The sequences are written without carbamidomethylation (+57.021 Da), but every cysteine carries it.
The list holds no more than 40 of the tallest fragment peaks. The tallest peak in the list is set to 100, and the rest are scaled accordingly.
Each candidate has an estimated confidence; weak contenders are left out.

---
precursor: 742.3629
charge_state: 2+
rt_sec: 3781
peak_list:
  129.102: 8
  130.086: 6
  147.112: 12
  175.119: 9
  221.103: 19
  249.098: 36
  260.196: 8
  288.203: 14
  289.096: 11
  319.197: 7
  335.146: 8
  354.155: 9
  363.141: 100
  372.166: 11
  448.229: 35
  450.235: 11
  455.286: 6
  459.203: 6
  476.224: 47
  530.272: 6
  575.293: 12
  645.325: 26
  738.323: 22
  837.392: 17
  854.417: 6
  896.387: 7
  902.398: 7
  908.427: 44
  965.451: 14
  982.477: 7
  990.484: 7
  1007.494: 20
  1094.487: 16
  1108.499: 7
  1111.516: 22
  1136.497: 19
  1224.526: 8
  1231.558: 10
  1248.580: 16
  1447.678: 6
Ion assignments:
147.112	y1 +K
260.196	y2 +I
990.484	y8
896.387	b7
1224.526	b10 +VND
129.102	y1-H2O
130.086	y1-NH3
476.224	b4-H2O
Match: LQDHTDWVNDIK 90%
Elemental formula: C65H98N18O22
Calculated monoisotopic mass: 1482.7103 Da
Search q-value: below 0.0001
Measured neutral mass: 1482.711 Da
Order not shown by the fragments: L1-H4, T5-W7, V8-D10

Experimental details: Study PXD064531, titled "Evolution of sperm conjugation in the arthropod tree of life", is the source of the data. The digesting enzyme was trypsin. Instrument of acquisition: Orbitrap Fusion Lumos.